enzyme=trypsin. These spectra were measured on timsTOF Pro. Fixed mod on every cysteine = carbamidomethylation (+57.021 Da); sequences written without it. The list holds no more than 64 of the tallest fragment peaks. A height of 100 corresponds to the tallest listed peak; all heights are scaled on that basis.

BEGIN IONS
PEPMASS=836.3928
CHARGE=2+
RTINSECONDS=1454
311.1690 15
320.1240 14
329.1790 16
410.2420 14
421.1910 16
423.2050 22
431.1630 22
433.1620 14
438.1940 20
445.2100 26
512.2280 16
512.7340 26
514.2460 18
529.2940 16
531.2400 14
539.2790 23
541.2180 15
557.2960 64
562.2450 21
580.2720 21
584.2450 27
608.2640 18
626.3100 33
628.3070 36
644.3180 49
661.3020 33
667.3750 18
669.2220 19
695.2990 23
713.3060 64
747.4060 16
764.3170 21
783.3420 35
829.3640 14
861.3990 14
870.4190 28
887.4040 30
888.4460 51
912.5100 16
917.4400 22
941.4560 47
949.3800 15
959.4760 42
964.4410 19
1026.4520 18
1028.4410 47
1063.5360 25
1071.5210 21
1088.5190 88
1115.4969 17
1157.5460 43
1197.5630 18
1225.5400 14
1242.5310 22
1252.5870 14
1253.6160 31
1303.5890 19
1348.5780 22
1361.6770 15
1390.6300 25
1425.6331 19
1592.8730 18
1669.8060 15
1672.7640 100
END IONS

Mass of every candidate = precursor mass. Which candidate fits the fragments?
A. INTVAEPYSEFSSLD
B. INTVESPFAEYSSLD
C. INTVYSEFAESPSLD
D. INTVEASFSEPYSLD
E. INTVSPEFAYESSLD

Which one? B, INTVESPFAEYSSLD.

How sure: 90%
Peaks accounted for:
1088.5190  b10
713.3060  y6
557.2960  b5
888.4460  b8
644.3180  b6
941.4560  b9-H2O
1028.4410  y9
959.4760  b9
626.3100  b6-H2O
870.4190  b8-H2O
584.2450  y5
695.2990  y6-H2O
539.2790  b5-H2O
1425.6331  b13
608.2640  internal-PFAEY
1115.4969  y10
421.1910  y4
529.2940  a5
329.1790  b3
311.1690  b3-H2O
410.2420  b4-H2O